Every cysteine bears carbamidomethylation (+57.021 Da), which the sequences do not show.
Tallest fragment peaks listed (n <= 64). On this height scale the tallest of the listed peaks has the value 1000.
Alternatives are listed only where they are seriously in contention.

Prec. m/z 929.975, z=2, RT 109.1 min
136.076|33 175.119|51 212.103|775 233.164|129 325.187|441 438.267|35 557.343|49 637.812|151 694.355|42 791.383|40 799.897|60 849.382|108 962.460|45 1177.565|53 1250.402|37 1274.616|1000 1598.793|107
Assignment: LFPNLPSQIQCSEAVR (confidence 0.90)
Modifications: only the fixed ones
Elemental formula: C81H131N23O25S
Theoretical neutral mass: 1857.9407 Da
Bonds covered: 7 of 15
From protein: CC domain-containing protein (CELE_Y51H7C.13, A0A7R9SVJ0)
Position in protein: 296-311
Organism: Caenorhabditis elegans
Observed mass: 1857.935 Da
Order taken from the database: L1-F2, P3-N4, S7-Q8, Q10-V15
Identified fragments: [(175.119, "y1"), (849.382, "y7"), (962.460, "y8"), (1177.565, "y10"), (1274.616, "y11"), (637.812, "y11(2+)"), (694.355, "y12(2+)"), (1598.793, "y14"), (799.897, "y14(2+)"), (791.383, "y14-NH3(2+)"), (233.164, "a2"), (212.103, "internal PN"), (325.187, "internal PNL")]

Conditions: The specimen is from Caenorhabditis elegans. Conditions of this sample: material: whole animals, neuronal proteins labelled by TurboID; genotype: pan-neuronal pkc-1(A160E) gain of function; pan-neuronal TurboID; time: young adult; extract: streptavidin-enriched proteins, total peptides. Peptides were generated by digestion with trypsin. Measured on Q Exactive HF (HCD).